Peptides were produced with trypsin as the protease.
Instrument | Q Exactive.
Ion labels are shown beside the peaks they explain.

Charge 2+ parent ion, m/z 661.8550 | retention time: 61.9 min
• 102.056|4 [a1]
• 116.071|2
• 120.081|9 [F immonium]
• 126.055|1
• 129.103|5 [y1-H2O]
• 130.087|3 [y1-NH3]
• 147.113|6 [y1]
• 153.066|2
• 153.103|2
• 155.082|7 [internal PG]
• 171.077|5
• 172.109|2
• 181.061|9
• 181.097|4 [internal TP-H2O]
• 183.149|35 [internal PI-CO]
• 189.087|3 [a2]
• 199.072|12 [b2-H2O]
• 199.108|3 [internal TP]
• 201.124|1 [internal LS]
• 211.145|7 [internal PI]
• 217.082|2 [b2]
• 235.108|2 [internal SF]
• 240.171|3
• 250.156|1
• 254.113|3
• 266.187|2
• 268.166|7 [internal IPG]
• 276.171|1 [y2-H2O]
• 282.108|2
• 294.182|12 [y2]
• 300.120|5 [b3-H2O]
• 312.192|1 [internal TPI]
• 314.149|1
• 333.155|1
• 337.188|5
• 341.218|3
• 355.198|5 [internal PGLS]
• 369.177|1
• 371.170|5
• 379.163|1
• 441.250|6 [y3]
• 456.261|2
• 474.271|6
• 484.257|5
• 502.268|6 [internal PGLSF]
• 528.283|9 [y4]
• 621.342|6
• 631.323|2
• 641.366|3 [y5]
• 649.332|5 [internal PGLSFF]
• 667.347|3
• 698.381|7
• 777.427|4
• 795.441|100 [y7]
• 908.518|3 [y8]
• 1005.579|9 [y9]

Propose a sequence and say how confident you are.
ESTPIPGLSFFK
Match probability: 0.99

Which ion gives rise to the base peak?
The peak at m/z 795.441 is the ion y7, which here means the last 7 residues (PGLSFFK), charge 1+.

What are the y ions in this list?
y1, y2, y3, y4, y5, y7, y8 and y9.